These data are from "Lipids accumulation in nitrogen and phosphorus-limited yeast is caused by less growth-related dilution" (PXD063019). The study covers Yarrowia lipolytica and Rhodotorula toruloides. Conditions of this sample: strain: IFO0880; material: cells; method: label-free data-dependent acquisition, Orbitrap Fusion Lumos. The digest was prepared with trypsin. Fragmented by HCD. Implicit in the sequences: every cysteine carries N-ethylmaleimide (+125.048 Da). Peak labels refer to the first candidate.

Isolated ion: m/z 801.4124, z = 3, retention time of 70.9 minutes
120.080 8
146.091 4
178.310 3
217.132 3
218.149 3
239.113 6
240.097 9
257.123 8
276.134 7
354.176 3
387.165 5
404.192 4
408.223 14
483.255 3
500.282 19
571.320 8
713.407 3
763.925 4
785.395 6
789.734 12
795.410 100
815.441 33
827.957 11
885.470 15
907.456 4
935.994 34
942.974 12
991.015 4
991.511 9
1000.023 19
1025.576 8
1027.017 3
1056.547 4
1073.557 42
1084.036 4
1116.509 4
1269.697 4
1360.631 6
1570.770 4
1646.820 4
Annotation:
218.149: y2
500.282: y5
571.320: y6
815.441: y8
408.223: y8++
1025.576: y10
1269.697: y12
713.407: y13++
763.925: y14++
827.957: y15++
885.470: y16++
935.994: y17++
1000.023: y18++
1073.557: y19++
257.123: b2
404.192: b3
483.255: y5-NH3
991.015: y18-H2O++
239.113: b2-H2O
240.097: b2-NH3
387.165: b3-NH3
1116.509: b9-NH3
1360.631: b11-NH3
1570.770: b13-NH3
785.395: b13-H2O++
907.456: b15-H2O++
942.974: b16-H2O++
1027.017: b18-H2O++
1084.036: b19-H2O++
795.410: precursor-H2O+++
276.134: int QF
354.176: int APAN
120.080: imm F
Sequence: QQFQTDQTRPFPLPFAPANAK - 99%
Chemical formula: C110H164N30O31
Calculated monoisotopic mass: 2401.2179 Da
Share of listed intensity explained: 91%
Backbone bonds with an ion: 13 of 20
Residues whose order the peaks leave open: P10-F11, P12-L13, P14-F15, P17-N19, A20-K21